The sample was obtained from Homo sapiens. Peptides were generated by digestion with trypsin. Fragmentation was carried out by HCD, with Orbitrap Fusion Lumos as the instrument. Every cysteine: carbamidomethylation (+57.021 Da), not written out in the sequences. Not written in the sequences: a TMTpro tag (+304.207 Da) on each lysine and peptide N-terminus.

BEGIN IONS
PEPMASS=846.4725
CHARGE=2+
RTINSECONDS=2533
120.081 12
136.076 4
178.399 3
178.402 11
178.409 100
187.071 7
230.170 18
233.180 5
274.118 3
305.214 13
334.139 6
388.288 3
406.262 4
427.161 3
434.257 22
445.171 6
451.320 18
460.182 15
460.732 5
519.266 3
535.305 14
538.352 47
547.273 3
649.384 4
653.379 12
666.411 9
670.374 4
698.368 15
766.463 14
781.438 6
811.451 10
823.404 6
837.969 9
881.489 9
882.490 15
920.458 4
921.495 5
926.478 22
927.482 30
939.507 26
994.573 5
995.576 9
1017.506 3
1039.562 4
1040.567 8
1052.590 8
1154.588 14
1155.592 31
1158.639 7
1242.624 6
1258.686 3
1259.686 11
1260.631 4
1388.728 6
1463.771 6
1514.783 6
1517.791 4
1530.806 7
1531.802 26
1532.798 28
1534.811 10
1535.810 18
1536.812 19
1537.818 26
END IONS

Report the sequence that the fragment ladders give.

The neutral mass is 1690.930 Da for the 2+ precursor at m/z 846.4725.

From the C-terminus, the y series, with water plus one proton (19.018) as its origin:
y1 451.320: +432.302 = K(+304.21)
y2 538.352: +87.032 = S
y3 653.379: +115.027 = D
y4 766.463: +113.084 = L/I
y5 881.489: +115.026 = D
y6 994.573: +113.084 = L/I
y8 1258.686: +264.113 = a gap that may be T + Y (this step gives no order)
Final y -> MH+: 433.25 = E with the terminal +304.21

b ions in order from the N-terminus, measured from a proton (1.007):
b1 434.257: +433.250 = E with the terminal +304.21
b2 535.305: +101.048 = T
b3 698.368: +163.063 = Y
b4 811.451: +113.083 = L/I
b5 926.478: +115.027 = D
b6 1039.562: +113.084 = L/I
b7 1154.588: +115.026 = D
End of the b ladder to MH+ - H2O: 519.34 = a gap that may be K(+304.21) + S (this step gives no order)

Matched peptide: ETYLDLDSK. Calculated mass: 1690.927 Da. The ladders do not distinguish L from I.

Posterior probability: 0.99
Labelled peaks:
* 451.32 = y1
* 538.35 = y2
* 653.38 = y3
* 766.46 = y4
* 881.49 = y5
* 994.57 = y6
* 1258.69 = y8
* 434.26 = b1
* 535.31 = b2
* 698.37 = b3
* 811.45 = b4
* 926.48 = b5
* 1039.56 = b6
* 1154.59 = b7
* 406.26 = a1
* 670.37 = a3
* 136.08 = immonium Y
* 305.21 = tag ion